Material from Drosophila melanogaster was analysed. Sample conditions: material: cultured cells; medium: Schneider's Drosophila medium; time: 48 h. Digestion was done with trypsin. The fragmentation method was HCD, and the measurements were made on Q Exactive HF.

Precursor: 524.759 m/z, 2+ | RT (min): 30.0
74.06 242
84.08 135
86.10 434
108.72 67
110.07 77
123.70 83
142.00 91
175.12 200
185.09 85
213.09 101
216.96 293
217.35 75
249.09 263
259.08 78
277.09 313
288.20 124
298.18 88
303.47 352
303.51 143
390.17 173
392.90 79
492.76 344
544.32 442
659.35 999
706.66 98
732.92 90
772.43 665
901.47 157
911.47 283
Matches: {"M[Oxidation]EIDQQLR": "99%"}
Modified residues: oxidation on M1; Bonds covered: 6 of 7; From protein: Fragile X messenger ribonucleoprotein 1 homolog (Fmr1, Q9NFU0); Residues: 377-384
What each peak is: 175.12 y1 +R, 288.20 y2 +L, 544.32 y4 +QQ, 659.35 y5 +D, 772.43 y6 +I, 901.47 y7 +E, 277.09 b2 +M[Oxidation]E, 390.17 b3 +I, 213.09 b2-CH4SO, 259.08 b2-H2O, 249.09 a2, 492.76 precursor-CH4SO²⁺, 86.10 immonium L/I